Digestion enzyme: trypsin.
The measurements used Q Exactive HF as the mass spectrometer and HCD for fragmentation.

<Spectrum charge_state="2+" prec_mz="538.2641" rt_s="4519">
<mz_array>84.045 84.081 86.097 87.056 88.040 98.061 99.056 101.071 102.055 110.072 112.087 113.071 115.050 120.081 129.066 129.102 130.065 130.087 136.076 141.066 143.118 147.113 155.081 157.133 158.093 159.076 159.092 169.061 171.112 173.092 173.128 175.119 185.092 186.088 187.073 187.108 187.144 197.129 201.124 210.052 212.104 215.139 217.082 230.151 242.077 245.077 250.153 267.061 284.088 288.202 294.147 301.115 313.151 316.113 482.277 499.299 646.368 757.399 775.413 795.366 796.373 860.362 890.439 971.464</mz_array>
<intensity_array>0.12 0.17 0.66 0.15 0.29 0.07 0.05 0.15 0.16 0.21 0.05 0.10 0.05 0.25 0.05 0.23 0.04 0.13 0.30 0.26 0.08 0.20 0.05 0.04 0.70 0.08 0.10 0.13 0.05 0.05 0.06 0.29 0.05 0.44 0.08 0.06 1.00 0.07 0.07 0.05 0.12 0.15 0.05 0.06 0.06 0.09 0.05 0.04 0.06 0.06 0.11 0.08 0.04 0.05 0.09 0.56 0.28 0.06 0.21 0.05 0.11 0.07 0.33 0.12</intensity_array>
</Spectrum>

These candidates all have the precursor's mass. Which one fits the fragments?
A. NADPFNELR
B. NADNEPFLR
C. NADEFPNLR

C fits best. b and y ion matches: 6 for A, 6 for B and 9 for C.

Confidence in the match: 99%
Annotation: 84.045 [imm(E-H2O)]; 86.097 [imm(L/I)]; 87.056 [a1]; 88.040 [imm(D)]; 102.055 [imm(E)]; 112.087 [imm(R-NH3)]; 120.081 [imm(F)]; 158.093 [a2]; 159.076 [int AD-CO]; 169.061 [b2-NH3]; 175.119 [y1]; 186.088 [b2]; 187.073 [int AD]; 212.104 [int PN]; 217.082 [int DE-CO]; 245.077 [int DE]; 250.153 [y4(2+)]; 284.088 [b3-NH3]; 288.202 [y2]; 301.115 [b3]; 316.113 [int ADE]; 482.277 [y4-NH3]; 499.299 [y4]; 646.368 [y5]; 757.399 [y6-H2O]; 775.413 [y6]; 890.439 [y7]